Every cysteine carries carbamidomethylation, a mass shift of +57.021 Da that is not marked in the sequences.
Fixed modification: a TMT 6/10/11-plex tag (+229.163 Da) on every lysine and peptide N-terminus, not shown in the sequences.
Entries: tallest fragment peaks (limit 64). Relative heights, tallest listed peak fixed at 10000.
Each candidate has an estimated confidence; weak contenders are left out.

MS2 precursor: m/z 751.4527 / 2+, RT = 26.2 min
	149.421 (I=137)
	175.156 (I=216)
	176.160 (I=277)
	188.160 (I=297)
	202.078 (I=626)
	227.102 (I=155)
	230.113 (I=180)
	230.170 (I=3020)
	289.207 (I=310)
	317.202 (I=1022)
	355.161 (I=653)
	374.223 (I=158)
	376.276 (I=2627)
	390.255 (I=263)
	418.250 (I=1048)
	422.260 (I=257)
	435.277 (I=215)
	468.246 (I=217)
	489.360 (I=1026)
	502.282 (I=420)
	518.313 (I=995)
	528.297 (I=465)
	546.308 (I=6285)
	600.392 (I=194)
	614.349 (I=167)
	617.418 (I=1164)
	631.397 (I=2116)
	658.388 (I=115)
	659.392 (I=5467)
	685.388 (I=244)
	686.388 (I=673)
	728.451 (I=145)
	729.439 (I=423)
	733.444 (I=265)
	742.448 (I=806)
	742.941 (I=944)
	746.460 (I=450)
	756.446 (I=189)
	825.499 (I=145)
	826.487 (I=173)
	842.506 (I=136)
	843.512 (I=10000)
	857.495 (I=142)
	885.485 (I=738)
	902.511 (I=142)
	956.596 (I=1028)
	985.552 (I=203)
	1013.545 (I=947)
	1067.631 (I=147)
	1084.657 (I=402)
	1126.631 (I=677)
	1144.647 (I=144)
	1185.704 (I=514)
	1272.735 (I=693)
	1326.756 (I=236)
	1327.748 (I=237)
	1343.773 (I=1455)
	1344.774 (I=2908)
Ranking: {"STQIPEQIK": "moderate", "STQLPEQIK": "very weak"}
I/L variants: identical fragment masses.
Fragment annotation, assuming the first:
internal PE 227.102
internal TQ 230.113
intact tag 230.170
a1 289.207
b1 317.202
internal PEQ 355.161
y1 376.276
a2 390.255
b2 418.250
y5^2 422.260
internal QIPE 468.246
y2 489.360
a3 518.313
b3-H2O 528.297
b3 546.308
y3-NH3 600.392
y3 617.418
a4 631.397
b4 659.392
y4-H2O 728.451
y4-NH3 729.439
parent-H2O^2 742.448
parent-NH3^2 742.941
y4 746.460
b5 756.446
y5-H2O 825.499
y5-NH3 826.487
y5 843.512
a6 857.495
b6 885.485
y6 956.596
a7 985.552
b7 1013.545
y7-NH3 1067.631
y7 1084.657
b8 1126.631
y8 1185.704

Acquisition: The analysed material came from Chryseobacterium sp. P567. The sample: strain: WX1; material: cells; time: 24 h; medium: doxycycline degradation medium. Proteins were subjected to digestion with trypsin. Note that the data were acquired on Orbitrap Exploris 480 with HCD fragmentation.